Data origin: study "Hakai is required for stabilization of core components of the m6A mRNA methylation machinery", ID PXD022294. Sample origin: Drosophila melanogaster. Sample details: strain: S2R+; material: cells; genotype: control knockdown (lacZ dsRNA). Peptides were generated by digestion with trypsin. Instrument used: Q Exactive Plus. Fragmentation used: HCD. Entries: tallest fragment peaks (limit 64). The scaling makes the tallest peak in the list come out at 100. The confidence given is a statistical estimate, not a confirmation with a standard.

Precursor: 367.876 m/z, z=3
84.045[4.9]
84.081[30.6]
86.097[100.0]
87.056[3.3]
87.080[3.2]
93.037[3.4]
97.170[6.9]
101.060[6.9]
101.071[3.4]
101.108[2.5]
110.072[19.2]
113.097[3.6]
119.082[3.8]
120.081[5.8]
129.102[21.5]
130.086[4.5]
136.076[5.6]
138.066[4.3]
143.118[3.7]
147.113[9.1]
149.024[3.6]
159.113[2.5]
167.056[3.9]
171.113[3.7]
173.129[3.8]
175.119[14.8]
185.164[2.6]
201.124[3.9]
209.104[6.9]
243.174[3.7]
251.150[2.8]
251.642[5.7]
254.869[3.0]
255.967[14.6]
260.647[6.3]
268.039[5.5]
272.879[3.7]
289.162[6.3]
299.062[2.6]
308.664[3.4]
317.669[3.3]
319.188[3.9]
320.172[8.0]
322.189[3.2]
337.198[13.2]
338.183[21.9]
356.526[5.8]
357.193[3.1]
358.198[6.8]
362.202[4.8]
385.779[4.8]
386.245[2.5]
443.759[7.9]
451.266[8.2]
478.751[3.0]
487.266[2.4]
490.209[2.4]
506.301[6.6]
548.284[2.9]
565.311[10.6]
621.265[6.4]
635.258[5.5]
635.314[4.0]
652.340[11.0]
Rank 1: KAHISNIYR
How sure: 99%
Alternatives: none
Elemental formula: C49H80N16O13 | Calculated monoisotopic mass: 1100.6091 Da | Bonds covered: 7 of 8 | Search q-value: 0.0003 | Precursor neutral mass: 1100.606 Da
Fragment annotation:
mz,ion
175.12,y1
338.18,y2
451.27,y3
565.31,y4
652.34,y5
487.27,y8++
337.20,b3
548.28,y4-NH3
635.31,y5-NH3
478.75,y8-NH3++
319.19,b3-H2O
320.17,b3-NH3
260.65,b5-NH3++
317.67,b6-NH3++
101.11,a1
362.20,parent-NH3+++
173.13,int IS-CO
201.12,int IS
209.10,int AH
251.15,int HI
322.19,int AHI
84.08,imm. K-NH3
86.10,imm. L/I
87.06,imm. N
110.07,imm. H
136.08,imm. Y